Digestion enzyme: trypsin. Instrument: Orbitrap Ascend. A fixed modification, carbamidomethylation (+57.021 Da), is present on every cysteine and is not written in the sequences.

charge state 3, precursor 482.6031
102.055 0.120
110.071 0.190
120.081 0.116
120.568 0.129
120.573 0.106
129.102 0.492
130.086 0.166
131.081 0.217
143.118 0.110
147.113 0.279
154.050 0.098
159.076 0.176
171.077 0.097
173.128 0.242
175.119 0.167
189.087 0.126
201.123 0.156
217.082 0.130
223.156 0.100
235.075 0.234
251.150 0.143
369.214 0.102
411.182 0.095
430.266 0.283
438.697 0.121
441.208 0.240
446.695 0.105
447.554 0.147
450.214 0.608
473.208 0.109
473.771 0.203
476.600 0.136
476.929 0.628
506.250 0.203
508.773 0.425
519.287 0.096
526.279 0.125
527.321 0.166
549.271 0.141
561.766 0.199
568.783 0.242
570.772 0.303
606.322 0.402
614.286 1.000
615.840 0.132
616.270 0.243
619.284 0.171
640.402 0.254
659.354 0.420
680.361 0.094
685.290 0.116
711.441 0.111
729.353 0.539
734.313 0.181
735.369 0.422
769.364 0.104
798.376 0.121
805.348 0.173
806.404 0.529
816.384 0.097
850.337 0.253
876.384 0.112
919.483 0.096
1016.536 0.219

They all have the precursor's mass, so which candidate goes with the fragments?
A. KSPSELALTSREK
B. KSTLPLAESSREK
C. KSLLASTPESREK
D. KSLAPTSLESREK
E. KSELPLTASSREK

Option B. Compare the matched b and y ions: 4 for A, 14 for B, 4 for C, 4 for D and 5 for E.

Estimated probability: 0.99
Peak identities: y1 (147.113) | y4 (519.287) | y5 (606.322) | y6 (735.369) | y7 (806.404) | y8 (919.483) | y9 (1016.536) | y9^2+ (508.773) | y11^2+ (615.840) | y12^2+ (659.354) | b4 (430.266) | b5 (527.321) | b6 (640.402) | b7 (711.441) | y1-H2O (129.102) | y1-NH3 (130.086) | precursor-H2O^3+ (476.600) | precursor-NH3^3+ (476.929) | immonium E (102.055)